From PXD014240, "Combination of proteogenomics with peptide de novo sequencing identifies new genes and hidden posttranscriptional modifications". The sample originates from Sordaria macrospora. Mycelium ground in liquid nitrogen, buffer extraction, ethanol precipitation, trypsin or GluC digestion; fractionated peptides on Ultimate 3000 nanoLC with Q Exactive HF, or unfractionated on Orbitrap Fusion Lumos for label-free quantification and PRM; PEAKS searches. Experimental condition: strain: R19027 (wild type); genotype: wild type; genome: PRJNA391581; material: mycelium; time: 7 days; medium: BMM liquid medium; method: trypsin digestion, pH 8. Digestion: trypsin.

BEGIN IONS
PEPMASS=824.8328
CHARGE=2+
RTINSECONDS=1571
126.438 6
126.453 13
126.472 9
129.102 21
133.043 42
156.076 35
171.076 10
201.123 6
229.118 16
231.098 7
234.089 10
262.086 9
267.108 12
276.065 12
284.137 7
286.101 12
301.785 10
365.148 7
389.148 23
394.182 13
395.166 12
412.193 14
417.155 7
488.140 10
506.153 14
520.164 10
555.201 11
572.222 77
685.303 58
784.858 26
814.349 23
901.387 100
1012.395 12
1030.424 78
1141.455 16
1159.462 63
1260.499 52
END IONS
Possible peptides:
1. IDC[+57.0215]TEESELC[+57.0215]QQH, confident
Mods: carbamidomethylation on C3 and carbamidomethylation on C10
Monoisotopic mass: 1647.6505 Da
Error: +0.3 ppm
Bond coverage: 11 of 12
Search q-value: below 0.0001
From protein: Protein disulfide-isomerase (SMACR_00384, A0A8S8ZR77)
Residues the ladder does not order: I1-D2
What each peak is: 133.043 (C(cam) immonium), 156.076 (y1), 201.123 (a2), 229.118 (b2), 231.098 (int TE), 234.089 (int C[+57.0215]T-CO), 262.086 (int C[+57.0215]T), 267.108 (y2-NH3), 276.065 (int DC[+57.0215]), 284.137 (y2), 389.148 (b3), 394.182 (y3-H2O), 395.166 (y3-NH3), 412.193 (y3), 417.155 (int C[+57.0215]QQ), 506.153 (int DC[+57.0215]TE), 555.201 (y4-NH3), 572.222 (y4), 685.303 (y5), 814.349 (y6), 901.387 (y7), 1030.424 (y8), 1141.455 (y9-H2O), 1159.462 (y9), 1260.499 (y10)